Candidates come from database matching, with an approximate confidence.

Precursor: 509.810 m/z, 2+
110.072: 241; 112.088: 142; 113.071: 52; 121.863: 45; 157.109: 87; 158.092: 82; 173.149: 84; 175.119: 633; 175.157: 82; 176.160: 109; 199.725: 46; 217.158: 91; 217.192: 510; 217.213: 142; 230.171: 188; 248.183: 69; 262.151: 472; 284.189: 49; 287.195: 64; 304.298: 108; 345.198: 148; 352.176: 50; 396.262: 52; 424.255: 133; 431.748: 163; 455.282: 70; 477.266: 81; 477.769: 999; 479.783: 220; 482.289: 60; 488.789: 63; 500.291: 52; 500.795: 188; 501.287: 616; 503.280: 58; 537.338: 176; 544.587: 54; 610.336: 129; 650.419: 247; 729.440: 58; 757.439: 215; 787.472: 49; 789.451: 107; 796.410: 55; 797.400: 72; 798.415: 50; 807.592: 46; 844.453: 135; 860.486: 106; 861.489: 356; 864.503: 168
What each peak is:
* 110.072 = imm. H
* 112.088 = imm. R-NH3
* 157.109 = y1-H2O+
* 158.092 = y1-NH3+
* 175.119 = y1+
* 230.171 = cleaved tag
* 287.195 = b1+
* 352.176 = y3-NH3+
* 396.262 = a2+
* 424.255 = b2+
* 482.289 = y4+
* 500.795 = p-H2O++
* 501.287 = p-NH3++
* 537.338 = b3+
* 650.419 = b4+
* 787.472 = b5+
Best match: [+229.1629]-GHLLHGR 95%
Elemental formula: C42[13C]4H76N15[15N]O10; Calculated mass: 1017.6035 Da; Intensity explained: 36%; Bonds covered: 6 of 6; From protein: Acid ceramidase (Asah1, Q6P7S1); Taxon: Rattus norvegicus; Order not shown by the fragments: none

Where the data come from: Source organism: Rattus norvegicus. Experimental condition: material: adenohypophysis; multiplexed conditions: negative control and GnRH (gonadorelin) treated. The peptides come from proteins digested with trypsin. The instrument in this experiment was Q Exactive HF; ions were fragmented by HCD.